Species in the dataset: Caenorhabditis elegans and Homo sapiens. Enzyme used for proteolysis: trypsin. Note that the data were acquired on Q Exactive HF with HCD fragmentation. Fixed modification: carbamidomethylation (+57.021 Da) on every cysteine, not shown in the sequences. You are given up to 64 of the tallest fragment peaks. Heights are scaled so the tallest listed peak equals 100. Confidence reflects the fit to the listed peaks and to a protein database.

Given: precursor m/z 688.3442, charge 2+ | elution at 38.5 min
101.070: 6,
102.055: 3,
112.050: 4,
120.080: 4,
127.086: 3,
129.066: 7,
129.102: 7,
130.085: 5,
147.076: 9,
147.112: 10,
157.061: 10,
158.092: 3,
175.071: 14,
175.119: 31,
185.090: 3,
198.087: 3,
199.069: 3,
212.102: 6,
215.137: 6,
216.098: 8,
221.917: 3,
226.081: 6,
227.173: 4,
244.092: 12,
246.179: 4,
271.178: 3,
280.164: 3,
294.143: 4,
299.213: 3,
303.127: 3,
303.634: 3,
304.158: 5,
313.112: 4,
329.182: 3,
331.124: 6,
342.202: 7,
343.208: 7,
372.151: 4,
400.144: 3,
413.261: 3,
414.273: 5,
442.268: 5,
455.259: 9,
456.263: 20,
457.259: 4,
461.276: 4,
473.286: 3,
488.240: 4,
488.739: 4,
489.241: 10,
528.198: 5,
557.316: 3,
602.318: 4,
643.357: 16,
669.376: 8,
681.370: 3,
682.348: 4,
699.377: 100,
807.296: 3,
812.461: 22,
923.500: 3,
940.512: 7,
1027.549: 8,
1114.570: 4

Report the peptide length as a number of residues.
The peptide is 13 residues long.

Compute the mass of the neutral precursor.
The m/z less the proton mass (1.00728), all multiplied by 2, is 1374.674 Da.

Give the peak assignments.
| m/z | ion |
|---|---|
| 175.119 | y1 |
| 304.158 | y2 |
| 489.241 | y4 |
| 602.318 | y5 |
| 699.377 | y6 |
| 812.461 | y7 |
| 940.512 | y8 |
| 1027.549 | y9 |
| 1114.570 | y10 |
| 175.071 | b2 |
| 158.092 | y1-NH3 |
| 681.370 | y6-H2O |
| 682.348 | y6-NH3 |
| 923.500 | y8-NH3 |
| 157.061 | b2-H2O |
| 244.092 | b3-H2O |
| 331.124 | b4-H2O |
| 147.076 | a2 |
| 198.087 | internal SQ-H2O |
| 216.098 | internal SQ |
| 303.127 | internal SSQ |
| 329.182 | internal SQL |
| 101.070 | immonium Q |
| 102.055 | immonium E |

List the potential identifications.
SSSSSQLPLGQER, very strong

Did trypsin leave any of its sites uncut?
Count: 0.

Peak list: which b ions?
b2.

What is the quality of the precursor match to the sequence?
With a calculated m/z of 688.3442, the error comes to -0.1 ppm.

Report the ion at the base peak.
m/z 699.377: y6, the last 6 residues (PLGQER), charge 1+.